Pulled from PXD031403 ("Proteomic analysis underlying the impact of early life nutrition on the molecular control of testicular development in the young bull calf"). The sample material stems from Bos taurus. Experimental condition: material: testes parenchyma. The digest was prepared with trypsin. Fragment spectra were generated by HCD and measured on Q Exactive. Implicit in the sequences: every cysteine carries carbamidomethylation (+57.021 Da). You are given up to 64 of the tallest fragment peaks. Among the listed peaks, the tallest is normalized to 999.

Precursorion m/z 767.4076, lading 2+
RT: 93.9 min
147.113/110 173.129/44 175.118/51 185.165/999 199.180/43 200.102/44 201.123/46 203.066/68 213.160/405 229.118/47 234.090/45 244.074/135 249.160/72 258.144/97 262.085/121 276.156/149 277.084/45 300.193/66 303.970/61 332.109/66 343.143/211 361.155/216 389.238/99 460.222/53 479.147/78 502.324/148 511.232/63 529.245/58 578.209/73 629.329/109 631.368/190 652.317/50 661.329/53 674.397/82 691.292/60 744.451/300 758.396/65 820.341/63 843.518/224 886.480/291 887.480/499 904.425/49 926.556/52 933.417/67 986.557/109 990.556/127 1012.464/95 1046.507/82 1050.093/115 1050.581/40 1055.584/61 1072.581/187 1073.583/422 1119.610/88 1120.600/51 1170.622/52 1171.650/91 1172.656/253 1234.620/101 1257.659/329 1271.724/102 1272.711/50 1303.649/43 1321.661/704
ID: LVSDEM(ox)VLELIEK
Posterior probability: 0.99
Error: -0.1 ppm
Backbone bonds with an ion: 11 of 12
Protein's organism: Bos taurus
Neutral mass: 1532.801 Da
Order taken from the database: L1-V2
Assignments:
147.113/110(y1) 173.129/44(?) 175.118/51(?) 185.165/999(a2) 199.180/43(?) 200.102/44(?) 201.123/46(?) 203.066/68(SD internal) 213.160/405(b2) 229.118/47(?) 234.090/45(?) 244.074/135(?) 249.160/72(?) 258.144/97(y2-H2O) 262.085/121(?) 276.156/149(y2) 277.084/45(EM(ox) internal) 300.193/66(b3) 303.970/61(?) 332.109/66(SDE internal) 343.143/211(?) 361.155/216(?) 389.238/99(y3) 460.222/53(?) 479.147/78(SDEM(ox) internal) 502.324/148(y4) 511.232/63(?) 529.245/58(?) 578.209/73(?) 629.329/109(y11-CH4SO 2+) 631.368/190(y5) 652.317/50(?) 661.329/53(y11 2+) 674.397/82(?) 691.292/60(b6) 744.451/300(y6) 758.396/65(prec-H2O 2+) 820.341/63(?) 843.518/224(y7) 886.480/291(?) 887.480/499(?) 904.425/49(?) 926.556/52(y8-CH4SO) 933.417/67(?) 986.557/109(?) 990.556/127(y8) 1012.464/95(?) 1046.507/82(?) 1050.093/115(?) 1050.581/40(?) 1055.584/61(?) 1072.581/187(?) 1073.583/422(?) 1119.610/88(y9) 1120.600/51(?) 1170.622/52(y10-CH4SO) 1171.650/91(?) 1172.656/253(?) 1234.620/101(y10) 1257.659/329(y11-CH4SO) 1271.724/102(?) 1272.711/50(?) 1303.649/43(y11-H2O) 1321.661/704(y11)
Probable co-eluting peptide: CTVVSVPDSLLWR (2+, m/z 766.40): y1 175.118, b2 262.085, b3 361.155, b4 460.222, y5 674.397, y7 886.480, y9 1072.581, y10 1171.650